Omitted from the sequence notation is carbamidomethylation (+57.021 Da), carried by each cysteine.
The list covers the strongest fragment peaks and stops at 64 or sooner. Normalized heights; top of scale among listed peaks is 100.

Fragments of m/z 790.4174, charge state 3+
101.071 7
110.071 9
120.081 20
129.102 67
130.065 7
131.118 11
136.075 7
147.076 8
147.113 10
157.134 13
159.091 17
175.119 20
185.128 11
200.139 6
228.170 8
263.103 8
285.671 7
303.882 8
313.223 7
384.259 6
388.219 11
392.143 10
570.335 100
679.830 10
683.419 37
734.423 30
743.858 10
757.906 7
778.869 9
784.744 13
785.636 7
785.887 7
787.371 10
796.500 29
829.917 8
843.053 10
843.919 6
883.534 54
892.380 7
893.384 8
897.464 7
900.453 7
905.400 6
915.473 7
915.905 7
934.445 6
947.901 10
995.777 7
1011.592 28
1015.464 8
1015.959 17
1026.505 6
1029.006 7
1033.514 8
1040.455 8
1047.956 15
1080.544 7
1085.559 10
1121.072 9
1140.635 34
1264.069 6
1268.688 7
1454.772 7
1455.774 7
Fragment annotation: imm Q at 101.071; int(AL-CO) at 157.134; imm W at 159.091; y(1) at 175.119; int(AL) at 185.128; b(2) at 200.139; y(5)^2+ at 285.671; b(3) at 313.223; b(4) at 384.259; y(5) at 570.335; b(11)^2+ at 679.830; y(6) at 683.419; b(12)^2+ at 743.858; b(13)-NH3^2+ at 778.869; parent-NH3^3+ at 784.744; b(13)^2+ at 787.371; y(7) at 796.500; b(14)^2+ at 843.919; y(8) at 883.534; b(8)-H2O at 897.464; b(15)^2+ at 900.453; b(8) at 915.473; y(9) at 1011.592; y(17)^2+ at 1029.006; y(18)^2+ at 1085.559; y(19)^2+ at 1121.072; y(10) at 1140.635; y(11) at 1268.688; y(12) at 1454.772; y(12) iso1 at 1455.774
Best hit: KALANCKEWQEQSIIPNLAR (confidence 99%)
Mods: only the fixed ones
Calculated monoisotopic mass: 2368.2321 Da
Mass error: -0.8 ppm
Matched intensity: 57%
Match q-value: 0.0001
Source protein: Protein NipSnap homolog 3B (NIPSNAP3B, Q9BS92)
Organism: Homo sapiens

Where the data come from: Organism: Homo sapiens. Sample conditions: material: right atrium biopsy; clinical group: mitral valve regurgitation; fraction: 5. The enzyme used for digestion was trypsin. Instrument used: Q Exactive. Fragmentation used: HCD.